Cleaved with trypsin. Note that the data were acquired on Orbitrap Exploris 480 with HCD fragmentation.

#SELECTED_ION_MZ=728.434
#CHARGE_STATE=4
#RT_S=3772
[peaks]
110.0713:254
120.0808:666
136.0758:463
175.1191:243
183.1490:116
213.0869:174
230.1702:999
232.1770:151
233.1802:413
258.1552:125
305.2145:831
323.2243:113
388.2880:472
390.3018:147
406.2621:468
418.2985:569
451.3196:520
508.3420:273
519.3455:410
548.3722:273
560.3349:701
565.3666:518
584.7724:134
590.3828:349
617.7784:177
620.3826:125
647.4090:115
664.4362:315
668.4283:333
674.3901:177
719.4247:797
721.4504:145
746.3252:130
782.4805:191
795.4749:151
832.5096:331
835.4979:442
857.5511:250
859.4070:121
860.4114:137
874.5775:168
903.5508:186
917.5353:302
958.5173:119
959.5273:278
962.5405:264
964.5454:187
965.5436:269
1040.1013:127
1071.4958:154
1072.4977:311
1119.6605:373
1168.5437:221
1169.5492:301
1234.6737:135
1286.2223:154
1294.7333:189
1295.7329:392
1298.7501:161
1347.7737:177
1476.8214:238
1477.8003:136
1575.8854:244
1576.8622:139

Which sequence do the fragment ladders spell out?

The precursor sits at m/z 728.434 with charge 4+, so the neutral mass is 2909.707 Da.

y ions read from the C-terminal end; the starting point is water plus a proton (19.018):
y1 451.3196: +432.3018 = K(+304.21)
y2 508.3420: +57.0224 = G
y3 664.4362: +156.0942 = R
y5 874.5775: +210.1413 = possibly L/I + P (order not shown)
y7 1119.6605: +245.0830 = possibly M + N (order not shown)
y9 1347.7737: +228.1132 = possibly D + L/I, or E + V, or M + P (order not shown)
y10 1476.8214: +129.0477 = E
y11 1575.8854: +99.0640 = V
From the final y ion to the whole peptide (MH+): 1334.83 = an unread stretch

b series, N-terminal end first, starting from the mass of a proton (1.007):
b1 406.2621: +405.2548 = T with the terminal +304.21
b2 519.3455: +113.0834 = L/I
b3 590.3828: +71.0373 = A
b4 719.4247: +129.0419 = E
b5 832.5096: +113.0849 = L/I
b6 903.5508: +71.0412 = A

Joining the ladders at b 903.5508 and y 1575.8854: 432.29 = K(+304.21)

Result: [TMTpro]-TLAELAK[TMTpro]VE(228.1132 Da)(245.0830 Da)(210.1413 Da)RGK[TMTpro], incomplete where a mass is shown. Each L may be isoleucine.

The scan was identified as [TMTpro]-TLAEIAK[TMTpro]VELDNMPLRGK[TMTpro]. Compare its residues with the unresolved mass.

LD accounts for the 228.1132 gap (calc. 228.111).
NM accounts for the 245.0830 gap (calc. 245.083).
PL accounts for the 210.1413 gap (calc. 210.137).
Whole peptide: calculated 2909.719 Da, measured 2909.707.

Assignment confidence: high
Fragment assignments:
m/z 451.3196: y1
m/z 508.3420: y2
m/z 664.4362: y3
m/z 874.5775: y5
m/z 1119.6605: y7
m/z 560.3349: y7^2
m/z 1347.7737: y9
m/z 674.3901: y9^2
m/z 1476.8214: y10
m/z 1575.8854: y11
m/z 406.2621: b1
m/z 519.3455: b2
m/z 590.3828: b3
m/z 719.4247: b4
m/z 832.5096: b5
m/z 903.5508: b6
m/z 668.4283: b7^2
m/z 782.4805: b9^2
m/z 647.4090: y3-NH3
m/z 857.5511: y5-NH3
m/z 305.2145: cleaved tag